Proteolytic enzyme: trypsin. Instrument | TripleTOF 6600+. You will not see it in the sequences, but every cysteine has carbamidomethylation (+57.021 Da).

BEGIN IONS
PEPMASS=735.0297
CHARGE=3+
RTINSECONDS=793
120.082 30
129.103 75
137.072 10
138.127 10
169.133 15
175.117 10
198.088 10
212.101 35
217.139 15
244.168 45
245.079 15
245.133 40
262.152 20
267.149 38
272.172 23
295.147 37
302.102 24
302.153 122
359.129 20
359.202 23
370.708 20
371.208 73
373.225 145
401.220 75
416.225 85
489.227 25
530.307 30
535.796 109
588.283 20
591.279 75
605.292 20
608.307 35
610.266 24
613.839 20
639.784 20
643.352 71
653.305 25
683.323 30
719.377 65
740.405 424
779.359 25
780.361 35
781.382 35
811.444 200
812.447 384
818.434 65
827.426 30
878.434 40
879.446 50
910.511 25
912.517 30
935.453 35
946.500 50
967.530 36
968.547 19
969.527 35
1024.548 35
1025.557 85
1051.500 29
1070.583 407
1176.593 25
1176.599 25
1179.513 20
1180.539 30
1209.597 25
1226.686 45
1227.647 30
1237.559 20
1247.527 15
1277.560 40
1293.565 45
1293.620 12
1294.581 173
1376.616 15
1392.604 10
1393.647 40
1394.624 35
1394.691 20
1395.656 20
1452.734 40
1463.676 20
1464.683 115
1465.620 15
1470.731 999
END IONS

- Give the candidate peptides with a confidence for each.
  KYGTSAGNVGDEGGVAPNIGSPR
Conf.: very strong

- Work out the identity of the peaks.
  - y1, 175.117
- y2, 272.172
- y3, 359.202
- y7++, 370.708
- y4, 416.225
- b6-NH3, 591.279
- b6, 608.307
- b13-NH3++, 610.266
- y6, 643.352
- y7, 740.405
- b8, 779.359
- y8, 811.444
- b9, 878.434
- y9, 910.511
- b10, 935.453
- y10, 967.530
- y11, 1024.548
- b12, 1179.513
- b14, 1293.565
- b16, 1463.676

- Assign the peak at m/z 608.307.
  The ion observed at m/z 608.307 is b6. It represents the first 6 residues (KYGTSA), charge 1+.

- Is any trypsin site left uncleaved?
  Count: 1. Location: after K1.

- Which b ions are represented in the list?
  b6, b8, b9, b10, b12, b14 and b16.